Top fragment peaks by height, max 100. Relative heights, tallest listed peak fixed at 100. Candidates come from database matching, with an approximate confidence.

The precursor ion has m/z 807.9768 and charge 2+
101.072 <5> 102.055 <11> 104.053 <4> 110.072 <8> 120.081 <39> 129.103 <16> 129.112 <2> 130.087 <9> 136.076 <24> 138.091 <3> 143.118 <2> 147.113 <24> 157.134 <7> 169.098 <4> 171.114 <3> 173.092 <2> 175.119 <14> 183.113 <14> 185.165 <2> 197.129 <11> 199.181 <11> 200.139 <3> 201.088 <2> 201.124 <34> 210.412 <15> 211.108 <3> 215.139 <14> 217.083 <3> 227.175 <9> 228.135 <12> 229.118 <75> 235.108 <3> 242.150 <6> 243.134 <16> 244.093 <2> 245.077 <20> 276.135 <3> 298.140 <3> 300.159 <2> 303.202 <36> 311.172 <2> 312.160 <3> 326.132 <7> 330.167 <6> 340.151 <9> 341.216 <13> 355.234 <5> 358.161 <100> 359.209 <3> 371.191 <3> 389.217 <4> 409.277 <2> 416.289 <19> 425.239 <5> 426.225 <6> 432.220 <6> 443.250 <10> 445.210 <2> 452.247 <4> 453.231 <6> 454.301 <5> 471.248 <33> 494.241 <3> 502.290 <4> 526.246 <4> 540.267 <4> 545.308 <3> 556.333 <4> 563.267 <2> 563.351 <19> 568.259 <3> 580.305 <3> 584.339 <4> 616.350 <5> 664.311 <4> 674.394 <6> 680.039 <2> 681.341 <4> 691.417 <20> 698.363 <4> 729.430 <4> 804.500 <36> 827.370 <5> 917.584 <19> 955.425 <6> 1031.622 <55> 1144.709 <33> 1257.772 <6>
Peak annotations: 147.113 = y(1) +K; 303.202 = y(3) +GV; 416.289 = y(4) +I; 563.351 = y(5) +F; 691.417 = y(6) +Q; 804.500 = y(7) +I; 917.584 = y(8) +L; 1031.622 = y(9) +N; 1144.709 = y(10) +L; 1257.772 = y(11) +L; 229.118 = b(2) +LD; 358.161 = b(3) +E; 471.248 = b(4) +L; 584.339 = b(5) +L; 698.363 = b(6) +N; 129.103 = y(1)-H2O; 130.087 = y(1)-NH3; 674.394 = y(6)-NH3; 211.108 = b(2)-H2O; 340.151 = b(3)-H2O; 453.231 = b(4)-H2O; 681.341 = b(6)-NH3; 201.124 = a(2); 330.167 = a(3); 443.250 = a(4); 556.333 = a(5); 143.118 = int. IG-CO; 171.114 = int. IG; 199.181 = int. LL-CO; 200.139 = int. LN-CO; 215.139 = int. EL-CO; 217.083 = int. DE-CO; 227.175 = int. LL; 228.135 = int. LN; 242.150 = int. IQ; 243.134 = int. EL; 245.077 = int. DE; 276.135 = int. QF; 341.216 = int. LLN; 355.234 = int. LIQ; 389.217 = int. IQF; 454.301 = int. LLNL; 101.072 = immonium Q; 102.055 = immonium E; 120.081 = immonium F
What it could be: {"LDELLNLIQFIGVK": "99%"}
Mods: none | Molecular formula: C76H127N17O21 | Calculated monoisotopic mass: 1613.9392 Da | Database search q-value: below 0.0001 | From protein: Nicotinate-nucleotide adenylyltransferase (nadD, P54455) | Location: 119-132 | Organism: Bacillus subtilis | Precursor neutral mass: 1613.939 Da | Stretches of unproven order: L1-D2, G12-V13

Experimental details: In terms of species, the sample is from Bacillus subtilis subsp. subtilis str. 168. Experimental condition: strain: 168. Digested with trypsin. MS/MS acquired on Q Exactive.